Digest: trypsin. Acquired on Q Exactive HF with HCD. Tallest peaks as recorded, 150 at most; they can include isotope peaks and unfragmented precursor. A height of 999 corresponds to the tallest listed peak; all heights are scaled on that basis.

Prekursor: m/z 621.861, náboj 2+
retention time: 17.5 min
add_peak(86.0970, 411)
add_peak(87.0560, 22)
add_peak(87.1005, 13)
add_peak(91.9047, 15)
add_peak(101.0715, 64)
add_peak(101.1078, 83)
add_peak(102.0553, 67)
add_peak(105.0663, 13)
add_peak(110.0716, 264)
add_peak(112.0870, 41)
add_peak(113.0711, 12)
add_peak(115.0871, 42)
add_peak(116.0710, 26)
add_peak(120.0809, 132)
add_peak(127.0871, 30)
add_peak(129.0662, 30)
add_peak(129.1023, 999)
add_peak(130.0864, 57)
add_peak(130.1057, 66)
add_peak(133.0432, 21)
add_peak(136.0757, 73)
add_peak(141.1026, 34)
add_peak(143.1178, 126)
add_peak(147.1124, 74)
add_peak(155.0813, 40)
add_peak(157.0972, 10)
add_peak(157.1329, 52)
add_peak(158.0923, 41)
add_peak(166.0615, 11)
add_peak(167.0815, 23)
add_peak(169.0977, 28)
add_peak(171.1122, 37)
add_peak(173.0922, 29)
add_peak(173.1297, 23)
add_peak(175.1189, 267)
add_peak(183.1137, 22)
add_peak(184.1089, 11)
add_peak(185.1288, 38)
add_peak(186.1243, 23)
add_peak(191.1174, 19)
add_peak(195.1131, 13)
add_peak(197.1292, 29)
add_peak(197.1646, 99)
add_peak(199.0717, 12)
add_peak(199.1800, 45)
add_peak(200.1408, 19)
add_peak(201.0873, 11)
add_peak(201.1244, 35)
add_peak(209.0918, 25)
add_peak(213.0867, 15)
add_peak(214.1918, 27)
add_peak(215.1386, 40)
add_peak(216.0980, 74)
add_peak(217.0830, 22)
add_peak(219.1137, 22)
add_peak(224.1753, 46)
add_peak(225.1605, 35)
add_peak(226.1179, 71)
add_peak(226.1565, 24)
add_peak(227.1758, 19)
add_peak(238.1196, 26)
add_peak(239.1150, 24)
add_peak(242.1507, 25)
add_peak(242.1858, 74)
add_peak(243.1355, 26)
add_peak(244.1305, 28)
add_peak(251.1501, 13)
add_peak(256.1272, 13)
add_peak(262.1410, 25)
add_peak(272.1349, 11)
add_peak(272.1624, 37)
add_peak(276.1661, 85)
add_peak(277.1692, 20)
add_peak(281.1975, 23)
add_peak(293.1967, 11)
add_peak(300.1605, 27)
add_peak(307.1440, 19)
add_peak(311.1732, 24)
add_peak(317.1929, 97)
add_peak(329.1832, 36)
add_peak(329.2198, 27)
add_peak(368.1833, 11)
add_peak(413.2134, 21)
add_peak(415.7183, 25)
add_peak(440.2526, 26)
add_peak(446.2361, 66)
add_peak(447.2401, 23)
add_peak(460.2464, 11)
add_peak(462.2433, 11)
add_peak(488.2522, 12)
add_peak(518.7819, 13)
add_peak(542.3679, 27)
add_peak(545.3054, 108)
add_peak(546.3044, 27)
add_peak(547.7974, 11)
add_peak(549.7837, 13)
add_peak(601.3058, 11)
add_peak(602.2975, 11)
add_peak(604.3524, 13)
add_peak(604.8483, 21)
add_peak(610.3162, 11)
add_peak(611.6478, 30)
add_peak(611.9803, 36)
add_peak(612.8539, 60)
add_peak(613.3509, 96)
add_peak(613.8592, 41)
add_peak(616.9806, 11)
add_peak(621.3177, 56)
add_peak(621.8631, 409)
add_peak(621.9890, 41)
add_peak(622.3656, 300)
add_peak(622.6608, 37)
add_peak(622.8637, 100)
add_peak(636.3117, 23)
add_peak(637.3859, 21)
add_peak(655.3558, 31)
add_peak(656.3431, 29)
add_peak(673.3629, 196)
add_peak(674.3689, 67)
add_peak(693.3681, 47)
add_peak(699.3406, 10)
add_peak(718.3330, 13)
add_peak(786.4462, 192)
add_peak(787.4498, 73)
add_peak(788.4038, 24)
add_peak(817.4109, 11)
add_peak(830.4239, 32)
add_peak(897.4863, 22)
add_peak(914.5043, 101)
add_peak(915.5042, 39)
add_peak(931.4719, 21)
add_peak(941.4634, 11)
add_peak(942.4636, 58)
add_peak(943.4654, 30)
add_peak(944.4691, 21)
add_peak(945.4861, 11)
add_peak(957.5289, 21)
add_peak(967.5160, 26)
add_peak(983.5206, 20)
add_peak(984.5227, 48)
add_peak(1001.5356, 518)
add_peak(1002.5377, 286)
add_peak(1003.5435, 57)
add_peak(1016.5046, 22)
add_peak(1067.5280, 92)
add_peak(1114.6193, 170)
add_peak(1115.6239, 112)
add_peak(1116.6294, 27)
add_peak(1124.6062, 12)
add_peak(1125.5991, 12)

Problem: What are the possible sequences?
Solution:
#1 KLSQLQVEAAR 0.99

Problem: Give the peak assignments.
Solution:
86.0970  immonium L/I
87.1005  immonium L/I M+1
101.0715  immonium Q
101.1078  a1
102.0553  immonium E
112.0870  immonium R-17
158.0923  y1-17
173.0922  int. EA-28
173.1297  int. LS-28
175.1189  y1
183.1137  int. LS-18
201.0873  int. EA
201.1244  int. LS
214.1918  a2
216.0980  int. SQ
224.1753  b2-18
225.1605  b2-17
242.1507  int. QL
242.1858  b2
311.1732  int. LSQ-18
317.1929  y3
329.1832  int. LSQ
329.2198  b3
440.2526  b4-17
446.2361  y4
447.2401  y4 M+1
545.3054  y5
546.3044  y5 M+1
612.8539  precursor-18(2+)
613.3509  precursor-17(2+)
621.8631  precursor(2+)
622.3656  precursor(2+) M+1
622.8637  precursor(2+) M+2
655.3558  y6-18
673.3629  y6
674.3689  y6 M+1
786.4462  y7
787.4498  y7 M+1
897.4863  y8-17
914.5043  y8
915.5042  y8 M+1
983.5206  y9-18
1001.5356  y9
1002.5377  y9 M+1
1003.5435  y9 M+2
1114.6193  y10
1115.6239  y10 M+1
1116.6294  y10 M+2

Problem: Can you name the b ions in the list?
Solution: b2 and b3.